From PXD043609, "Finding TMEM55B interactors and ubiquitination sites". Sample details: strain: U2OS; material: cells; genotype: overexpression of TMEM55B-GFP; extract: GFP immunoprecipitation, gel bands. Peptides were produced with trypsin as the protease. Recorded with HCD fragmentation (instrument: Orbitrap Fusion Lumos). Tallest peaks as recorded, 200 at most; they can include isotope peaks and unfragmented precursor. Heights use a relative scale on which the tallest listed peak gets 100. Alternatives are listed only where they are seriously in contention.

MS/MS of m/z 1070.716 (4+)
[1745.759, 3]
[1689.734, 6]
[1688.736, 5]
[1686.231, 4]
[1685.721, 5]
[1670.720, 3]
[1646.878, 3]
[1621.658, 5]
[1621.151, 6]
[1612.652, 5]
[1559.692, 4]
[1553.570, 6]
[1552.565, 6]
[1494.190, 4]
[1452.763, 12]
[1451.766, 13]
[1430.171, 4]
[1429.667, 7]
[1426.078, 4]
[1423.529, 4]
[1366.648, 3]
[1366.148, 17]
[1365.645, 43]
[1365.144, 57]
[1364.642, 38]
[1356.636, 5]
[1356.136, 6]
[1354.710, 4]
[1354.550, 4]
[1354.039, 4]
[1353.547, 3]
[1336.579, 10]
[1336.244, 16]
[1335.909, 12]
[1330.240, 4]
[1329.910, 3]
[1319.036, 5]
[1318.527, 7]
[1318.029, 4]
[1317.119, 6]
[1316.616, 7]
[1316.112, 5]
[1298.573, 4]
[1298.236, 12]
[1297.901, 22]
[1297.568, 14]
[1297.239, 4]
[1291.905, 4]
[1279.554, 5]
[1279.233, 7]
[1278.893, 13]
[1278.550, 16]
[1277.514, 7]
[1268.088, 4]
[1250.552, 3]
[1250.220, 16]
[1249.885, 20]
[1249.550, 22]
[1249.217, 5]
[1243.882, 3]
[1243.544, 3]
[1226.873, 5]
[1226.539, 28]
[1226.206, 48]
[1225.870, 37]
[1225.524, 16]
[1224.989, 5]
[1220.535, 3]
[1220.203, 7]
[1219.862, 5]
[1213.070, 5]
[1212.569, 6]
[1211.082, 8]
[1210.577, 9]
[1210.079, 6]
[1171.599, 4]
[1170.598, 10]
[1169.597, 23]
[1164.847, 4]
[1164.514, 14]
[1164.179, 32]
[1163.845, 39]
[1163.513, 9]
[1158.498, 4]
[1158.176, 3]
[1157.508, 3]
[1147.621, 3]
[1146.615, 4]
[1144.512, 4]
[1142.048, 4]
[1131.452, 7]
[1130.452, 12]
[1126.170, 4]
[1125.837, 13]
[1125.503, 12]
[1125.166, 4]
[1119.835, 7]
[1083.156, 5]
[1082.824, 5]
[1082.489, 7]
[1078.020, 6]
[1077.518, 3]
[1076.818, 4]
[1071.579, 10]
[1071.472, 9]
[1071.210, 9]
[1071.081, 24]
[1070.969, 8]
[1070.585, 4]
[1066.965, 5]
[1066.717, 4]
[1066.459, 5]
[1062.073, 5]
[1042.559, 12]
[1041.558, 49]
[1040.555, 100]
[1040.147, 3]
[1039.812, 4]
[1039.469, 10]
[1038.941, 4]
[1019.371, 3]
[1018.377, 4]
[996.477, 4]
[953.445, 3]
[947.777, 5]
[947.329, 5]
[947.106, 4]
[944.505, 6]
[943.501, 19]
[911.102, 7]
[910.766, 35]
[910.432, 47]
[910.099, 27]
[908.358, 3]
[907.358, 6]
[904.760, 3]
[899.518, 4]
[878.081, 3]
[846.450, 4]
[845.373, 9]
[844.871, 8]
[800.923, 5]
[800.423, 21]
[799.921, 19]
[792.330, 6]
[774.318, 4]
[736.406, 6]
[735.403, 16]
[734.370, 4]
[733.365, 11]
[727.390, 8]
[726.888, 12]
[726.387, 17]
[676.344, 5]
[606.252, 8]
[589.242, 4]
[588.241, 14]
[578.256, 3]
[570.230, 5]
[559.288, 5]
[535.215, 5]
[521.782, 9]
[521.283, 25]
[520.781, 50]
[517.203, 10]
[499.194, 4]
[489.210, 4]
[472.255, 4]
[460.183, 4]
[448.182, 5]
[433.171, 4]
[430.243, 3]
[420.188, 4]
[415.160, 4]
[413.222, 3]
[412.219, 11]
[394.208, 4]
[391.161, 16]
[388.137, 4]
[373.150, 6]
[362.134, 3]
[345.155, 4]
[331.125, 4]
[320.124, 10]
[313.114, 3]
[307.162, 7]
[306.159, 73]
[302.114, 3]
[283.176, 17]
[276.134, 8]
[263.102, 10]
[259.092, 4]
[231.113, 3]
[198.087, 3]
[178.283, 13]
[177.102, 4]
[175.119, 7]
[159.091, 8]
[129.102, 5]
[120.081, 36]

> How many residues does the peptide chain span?
38 residues in total.

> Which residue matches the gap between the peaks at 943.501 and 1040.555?
That is a gap of 97.054, so it matches proline (P) (residue mass 97.053).

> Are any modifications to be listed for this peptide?
No, none to report.

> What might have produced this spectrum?
- AGFDGSAWDEEEEEPPDHQYYNDFPGKEPPLGGVVDMR (confidence 99%)

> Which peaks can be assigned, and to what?
120.081 -> immonium F, 159.091 -> immonium W, 175.119 -> y1, 259.092 -> int EE, 263.102 -> int FD, 276.134 -> b3, 283.176 -> int PGK, 302.114 -> int WD, 306.159 -> y2, 307.162 -> y2 iso1, 320.124 -> int GFD, 331.125 -> int DGSA, 345.155 -> int SAW, 373.150 -> b4-18, 388.137 -> int EEE, 391.161 -> b4, 412.219 -> int PGKE, 413.222 -> int PGKE iso1, 420.188 -> a5, 430.243 -> int FPGK, 448.182 -> b5, 460.183 -> int SAWD, 472.255 -> y9^2, 517.203 -> b6-18, 520.781 -> y10^2, 521.283 -> y10^2 iso1, 521.782 -> y10^2 iso2, 535.215 -> b6, 578.256 -> a7, 588.241 -> b7-18, 589.242 -> b7-18 iso1, 606.252 -> b7, 676.344 -> y6, 726.387 -> y14^2, 726.888 -> y14^2 iso1, 727.390 -> y14^2 iso2, 733.365 -> y7, 734.370 -> y7 iso1, 774.318 -> b8-18, 792.330 -> b8, 799.921 -> y15^2, 800.423 -> y15^2 iso1, 800.923 -> y15^2 iso2, 846.450 -> y8, 907.358 -> b9, 908.358 -> b9 iso1, 910.099 -> y24^3, 910.432 -> y24^3 iso1, 910.766 -> y24^3 iso2, 911.102 -> y24^3 iso3, 943.501 -> y9, 944.505 -> y9 iso1, 1040.555 -> y10, 1041.558 -> y10 iso1, 1042.559 -> y10 iso2, 1066.459 -> precursor-17^4, 1066.717 -> precursor-17^4 iso1, 1066.965 -> precursor-17^4 iso2, 1077.518 -> y19^2, 1078.020 -> y19^2 iso1, 1125.166 -> y29^3, 1125.503 -> y29^3 iso1, 1125.837 -> y29^3 iso2, 1126.170 -> y29^3 iso3, 1163.513 -> y30^3, 1169.597 -> y11, 1170.598 -> y11 iso1, 1171.599 -> y11 iso2, 1210.079 -> y21^2, 1210.577 -> y21^2 iso1, 1211.082 -> y21^2 iso2, 1249.217 -> y32^3, 1249.550 -> y32^3 iso1, 1249.885 -> y32^3 iso2, 1250.220 -> y32^3 iso3, 1297.239 -> y34^3, 1297.568 -> y34^3 iso1, 1297.901 -> y34^3 iso2, 1298.236 -> y34^3 iso3, 1316.112 -> y23^2, 1316.616 -> y23^2 iso1, 1317.119 -> y23^2 iso2, 1354.710 -> y13, 1356.136 -> y24-17^2, 1356.636 -> y24-17^2 iso1, 1364.642 -> y24^2, 1365.144 -> y24^2 iso1, 1365.645 -> y24^2 iso2, 1366.148 -> y24^2 iso3, 1423.529 -> b13, 1451.766 -> y14, 1452.763 -> y14 iso1, 1552.565 -> b14, 1553.570 -> b14 iso1

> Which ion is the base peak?
You are looking at y10 at m/z 1040.555, which corresponds to the last 10 residues (PPLGGVVDMR), charge 1+.